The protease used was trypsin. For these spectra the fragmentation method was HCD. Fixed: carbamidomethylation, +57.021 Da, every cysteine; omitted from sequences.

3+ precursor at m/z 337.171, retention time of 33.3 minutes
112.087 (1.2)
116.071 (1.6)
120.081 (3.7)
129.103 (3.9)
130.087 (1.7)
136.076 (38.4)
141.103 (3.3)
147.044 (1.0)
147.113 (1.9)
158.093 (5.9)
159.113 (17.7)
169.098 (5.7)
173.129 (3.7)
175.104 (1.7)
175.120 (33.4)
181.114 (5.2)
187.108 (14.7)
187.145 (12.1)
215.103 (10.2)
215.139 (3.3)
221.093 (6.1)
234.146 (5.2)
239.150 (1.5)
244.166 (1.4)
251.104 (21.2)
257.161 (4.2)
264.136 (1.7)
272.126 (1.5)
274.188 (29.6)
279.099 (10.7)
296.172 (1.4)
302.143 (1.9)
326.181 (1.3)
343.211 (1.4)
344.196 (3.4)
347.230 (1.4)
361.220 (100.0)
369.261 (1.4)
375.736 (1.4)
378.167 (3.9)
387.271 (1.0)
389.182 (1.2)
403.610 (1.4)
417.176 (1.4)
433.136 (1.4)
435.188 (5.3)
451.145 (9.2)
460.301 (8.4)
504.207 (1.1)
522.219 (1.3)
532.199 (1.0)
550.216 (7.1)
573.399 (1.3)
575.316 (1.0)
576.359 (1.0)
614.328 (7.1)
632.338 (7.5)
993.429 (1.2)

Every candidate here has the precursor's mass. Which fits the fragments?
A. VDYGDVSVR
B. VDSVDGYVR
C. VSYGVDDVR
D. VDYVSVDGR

Option A.

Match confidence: high, 99%
Peak identities:
- imm. R-NH3, 112.087
- imm. Y, 136.076
- y1-NH3, 158.093
- y1, 175.120
- y3 2+, 181.114
- a2, 187.108
- b2, 215.103
- int(YG), 221.093
- int(DY-CO), 251.104
- y2-NH3, 257.161
- int(GDV), 272.126
- y2, 274.188
- int(DY), 279.099
- y3-H2O, 343.211
- y3-NH3, 344.196
- y3, 361.220
- b3, 378.167
- b4-H2O, 417.176
- b4, 435.188
- int(DYGD), 451.145
- a5, 522.219
- b5, 550.216
- y5, 575.316
- y6-H2O, 614.328
- y6, 632.338